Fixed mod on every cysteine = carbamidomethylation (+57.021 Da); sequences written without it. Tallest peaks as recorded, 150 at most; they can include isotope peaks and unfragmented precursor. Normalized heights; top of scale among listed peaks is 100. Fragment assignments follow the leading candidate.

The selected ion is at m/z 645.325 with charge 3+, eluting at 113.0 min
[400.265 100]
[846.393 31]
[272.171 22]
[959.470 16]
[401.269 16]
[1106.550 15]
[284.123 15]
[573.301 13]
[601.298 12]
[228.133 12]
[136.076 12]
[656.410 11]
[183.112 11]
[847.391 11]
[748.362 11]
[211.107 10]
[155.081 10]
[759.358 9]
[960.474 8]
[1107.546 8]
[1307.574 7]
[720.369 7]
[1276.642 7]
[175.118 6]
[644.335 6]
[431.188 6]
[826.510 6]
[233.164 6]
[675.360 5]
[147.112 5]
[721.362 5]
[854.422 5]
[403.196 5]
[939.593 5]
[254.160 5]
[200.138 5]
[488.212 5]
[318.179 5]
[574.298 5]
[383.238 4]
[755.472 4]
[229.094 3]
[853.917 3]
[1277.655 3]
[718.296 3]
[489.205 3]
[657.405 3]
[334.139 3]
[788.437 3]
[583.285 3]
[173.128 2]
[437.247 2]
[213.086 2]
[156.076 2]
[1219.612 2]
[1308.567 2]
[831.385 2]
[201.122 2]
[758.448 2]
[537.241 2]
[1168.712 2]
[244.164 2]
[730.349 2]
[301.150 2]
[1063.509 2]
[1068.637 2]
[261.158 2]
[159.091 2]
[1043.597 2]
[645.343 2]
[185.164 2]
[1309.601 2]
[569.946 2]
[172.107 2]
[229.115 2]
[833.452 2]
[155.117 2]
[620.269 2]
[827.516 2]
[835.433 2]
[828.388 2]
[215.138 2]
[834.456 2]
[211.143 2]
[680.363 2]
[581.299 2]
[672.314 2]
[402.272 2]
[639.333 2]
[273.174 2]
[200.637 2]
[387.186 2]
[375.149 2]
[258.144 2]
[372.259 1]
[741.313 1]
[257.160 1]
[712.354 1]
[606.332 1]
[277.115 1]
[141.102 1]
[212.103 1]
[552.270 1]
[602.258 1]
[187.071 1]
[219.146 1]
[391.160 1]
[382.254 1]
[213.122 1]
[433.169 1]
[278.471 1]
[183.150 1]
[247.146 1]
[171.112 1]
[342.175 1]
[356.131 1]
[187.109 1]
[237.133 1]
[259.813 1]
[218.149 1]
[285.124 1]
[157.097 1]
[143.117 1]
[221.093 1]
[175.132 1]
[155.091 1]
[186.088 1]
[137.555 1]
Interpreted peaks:
400.265: y3
846.393: y7
959.470: y8
401.269: y3 iso1
1106.550: y9
284.123: internal PGE
601.298: internal PGEFGL
228.133: b2
183.112: internal LS-H2O
847.391: y7 iso1
211.107: b2-NH3
155.081: internal PG
759.358: y6
960.474: y8 iso1
1107.546: y9 iso1
1276.642: y11
431.188: internal PGEF
233.164: internal LF-CO
147.112: y1
854.422: y15++ iso1
254.160: internal PR
200.138: a2
488.212: internal PGEFG
318.179: internal FGL
383.238: y3-NH3
853.917: y15++
1277.655: y11 iso1
334.139: internal GEF
173.128: internal LS-CO
213.086: internal DP
1219.612: y10
201.122: internal LS
261.158: internal LF
828.388: y7-H2O
402.272: y3 iso2
639.333: precursor-H2O+++
200.637: y3++
712.354: y12++
277.115: internal EF
212.103: internal NP
187.071: internal GE
391.160: internal GEFG
382.254: y3-H2O
171.112: internal GL
285.124: internal PGE iso1
143.117: internal GL-CO
Putative peptide: INPGEFGLFLSDEDPRK, confident
Intensity explained: 61% | Bonds covered: 10 of 16 | Source protein: TLN (MEDL_3174, A0A8S3Q0V7) | Residues: 46-62

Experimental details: organism=Mytilus edulis. Conditions of this sample: material: digestive gland mitochondria; extract: phosphoprotein enrichment; treatment: normoxic control. Proteins were subjected to digestion with trypsin. Instrument used: Q Exactive.